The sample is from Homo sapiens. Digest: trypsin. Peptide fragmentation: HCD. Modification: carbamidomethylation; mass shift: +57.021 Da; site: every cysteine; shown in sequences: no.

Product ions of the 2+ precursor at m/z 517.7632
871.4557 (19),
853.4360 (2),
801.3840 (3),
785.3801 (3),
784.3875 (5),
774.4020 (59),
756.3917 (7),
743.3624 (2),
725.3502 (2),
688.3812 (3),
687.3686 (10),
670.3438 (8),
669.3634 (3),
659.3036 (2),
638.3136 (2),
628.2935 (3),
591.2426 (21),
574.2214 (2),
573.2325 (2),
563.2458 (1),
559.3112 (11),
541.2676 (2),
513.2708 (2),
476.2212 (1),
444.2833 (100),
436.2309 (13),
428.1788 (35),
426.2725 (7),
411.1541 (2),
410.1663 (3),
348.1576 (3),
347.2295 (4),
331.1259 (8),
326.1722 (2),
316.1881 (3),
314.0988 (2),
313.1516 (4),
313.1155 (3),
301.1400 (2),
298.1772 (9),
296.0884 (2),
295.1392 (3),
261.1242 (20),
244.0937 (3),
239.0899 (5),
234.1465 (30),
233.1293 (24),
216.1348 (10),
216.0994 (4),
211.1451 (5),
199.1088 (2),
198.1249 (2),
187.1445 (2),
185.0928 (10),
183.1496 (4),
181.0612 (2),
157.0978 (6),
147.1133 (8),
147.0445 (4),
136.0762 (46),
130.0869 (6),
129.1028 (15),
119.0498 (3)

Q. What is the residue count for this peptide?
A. The peptide has 9 residues.

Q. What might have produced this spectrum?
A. YPSQDPLSK, probability 99%

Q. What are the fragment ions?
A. 129.10 (y1-H2O) | 130.09 (y1-NH3) | 136.08 (imm. Y) | 147.11 (y1) | 157.10 (int. PS-CO) | 183.15 (int. PL-CO) | 185.09 (int. PS) | 211.15 (int. PL) | 216.10 (int. SQ) | 216.13 (y2-H2O) | 233.13 (a2) | 234.15 (y2) | 244.09 (int. QD) | 261.12 (b2) | 295.14 (int. PSQ-H2O) | 298.18 (int. PLS) | 313.12 (int. SQD-H2O) | 313.15 (int. PSQ) | 326.17 (int. DPL) | 331.13 (int. SQD) | 347.23 (y3) | 348.16 (b3) | 426.27 (y4-H2O) | 428.18 (int. PSQD) | 436.23 (y8++) | 444.28 (y4) | 559.31 (y5) | 563.25 (a5) | 573.23 (b5-H2O) | 574.22 (b5-NH3) | 591.24 (b5) | 638.31 (int. PSQDPL) | 669.36 (y6-H2O) | 670.34 (y6-NH3) | 687.37 (y6) | 756.39 (y7-H2O) | 774.40 (y7) | 801.38 (b7) | 871.46 (y8)